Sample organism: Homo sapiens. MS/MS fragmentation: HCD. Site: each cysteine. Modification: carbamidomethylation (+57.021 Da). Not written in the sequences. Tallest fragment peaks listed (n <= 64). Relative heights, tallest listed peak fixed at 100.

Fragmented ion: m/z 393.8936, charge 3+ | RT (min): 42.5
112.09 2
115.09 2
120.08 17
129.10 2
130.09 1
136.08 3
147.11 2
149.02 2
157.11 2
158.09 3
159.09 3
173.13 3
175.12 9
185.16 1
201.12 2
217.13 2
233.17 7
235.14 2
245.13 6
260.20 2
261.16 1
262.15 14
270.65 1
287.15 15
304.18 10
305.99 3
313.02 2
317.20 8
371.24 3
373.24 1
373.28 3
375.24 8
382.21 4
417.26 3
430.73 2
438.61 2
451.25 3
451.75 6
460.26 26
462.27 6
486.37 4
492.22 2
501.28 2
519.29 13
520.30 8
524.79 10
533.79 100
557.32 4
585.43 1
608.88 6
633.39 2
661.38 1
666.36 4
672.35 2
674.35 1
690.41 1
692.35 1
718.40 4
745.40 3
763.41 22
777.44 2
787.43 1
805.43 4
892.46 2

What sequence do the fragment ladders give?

The precursor ion (m/z 393.8936, charge 3+) has a neutral mass of 1178.659 Da.

The y-ion series, read from the C-terminus, with a start of 19.018 (water plus a proton):
y1 175.12: +156.10 = R
y2 262.15: +87.03 = S
y3 375.24: +113.09 = L/I
y4 462.27: +87.03 = S
y5 519.29: +57.02 = G
y6 666.36: +147.07 = F
y7 763.41: +97.05 = P
MH+ exceeds the last y ion by 416.26, corresponding to a gap, left open

With a proton (1.007) as the starting point, the b ladder from the N-terminus reads:
b2 261.16: +260.15 = a gap that may be F + L/I (this step gives no order)
b3 417.26: +156.10 = R
b5 661.38: +244.12 = a gap that may be F + P, or L/I + M (this step gives no order)
b6 718.40: +57.02 = G
b7 805.43: +87.03 = S
Final b -> MH+ less water: 356.23 = a gap, left open

Reading, N- to C-terminus: <260.15>RPFGSLSR (unresolved stretches are given as masses). L is written for L/I.

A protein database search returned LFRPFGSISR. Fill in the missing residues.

260.15: LF, 260.152 by calculation
The whole peptide comes to 1178.656 Da, against 1178.659 measured.

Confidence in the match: 99%
Explained peaks:
mz,ion
175.12,y1
262.15,y2
375.24,y3
462.27,y4
519.29,y5
666.36,y6
763.41,y7
382.21,y7^2+
460.26,y8^2+
533.79,y9^2+
261.16,b2
417.26,b3
661.38,b5
718.40,b6
805.43,b7
157.11,y1-H2O
158.09,y1-NH3
245.13,y2-NH3
501.28,y5-H2O
745.40,y7-H2O
451.75,y8-NH3^2+
524.79,y9-H2O^2+
787.43,b7-H2O
451.25,b8-NH3^2+
233.17,a2
633.39,a5
690.41,a6
777.44,a7
173.13,int(SI-CO)
201.12,int(SI)
304.18,int(FR)
112.09,R-NH3 immonium
120.08,F immonium